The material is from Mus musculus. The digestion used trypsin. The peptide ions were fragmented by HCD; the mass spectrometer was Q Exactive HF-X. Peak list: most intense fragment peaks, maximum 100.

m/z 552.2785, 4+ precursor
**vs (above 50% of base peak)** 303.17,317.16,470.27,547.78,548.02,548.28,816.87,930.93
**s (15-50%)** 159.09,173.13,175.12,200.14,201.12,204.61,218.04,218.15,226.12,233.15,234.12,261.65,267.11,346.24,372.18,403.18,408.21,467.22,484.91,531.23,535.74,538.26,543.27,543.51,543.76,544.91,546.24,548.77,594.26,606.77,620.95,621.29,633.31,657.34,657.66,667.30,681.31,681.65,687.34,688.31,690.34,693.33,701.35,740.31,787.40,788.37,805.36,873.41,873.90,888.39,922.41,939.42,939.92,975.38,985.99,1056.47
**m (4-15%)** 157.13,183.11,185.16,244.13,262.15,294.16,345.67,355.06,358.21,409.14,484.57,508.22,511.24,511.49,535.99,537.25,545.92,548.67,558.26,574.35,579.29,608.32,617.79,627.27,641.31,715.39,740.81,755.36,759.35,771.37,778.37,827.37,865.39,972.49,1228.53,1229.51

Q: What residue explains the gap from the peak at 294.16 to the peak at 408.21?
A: The gap comes to 114.05. The residue that fits is asparagine (N), residue mass 114.04.

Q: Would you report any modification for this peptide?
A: None.

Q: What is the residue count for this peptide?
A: 18 residues in total.

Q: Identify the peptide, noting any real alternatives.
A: HRNPQGDWSRPWDLDKAK (99%)

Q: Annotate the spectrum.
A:
159.09  W immonium
200.14  y2-H2O
201.12  y2-NH3
204.61  b3^2+
218.15  y2
244.13  b4-H2O^2+
294.16  b2
317.16  b5^2+
345.67  b6^2+
346.24  y3
403.18  b7^2+
408.21  b3
531.23  b9-NH3^2+
544.91  b13^3+
547.78  precursor-H2O^4+
548.02  precursor-NH3^4+
548.28  precursor-NH3^4+ M+1
574.35  y5
608.32  y10^2+
617.79  b10^2+
620.95  b15^3+
627.27  internal PWDLD
633.31  b5
687.34  b17^3+
690.34  b6
701.35  y11^2+
755.36  internal PWDLDK
759.35  b12^2+
778.37  y13-H2O^2+
787.40  y13^2+
805.36  b7
816.87  b13^2+
873.41  b14^2+
922.41  b15-NH3^2+
930.93  b15^2+
972.49  y8
985.99  b16-H2O^2+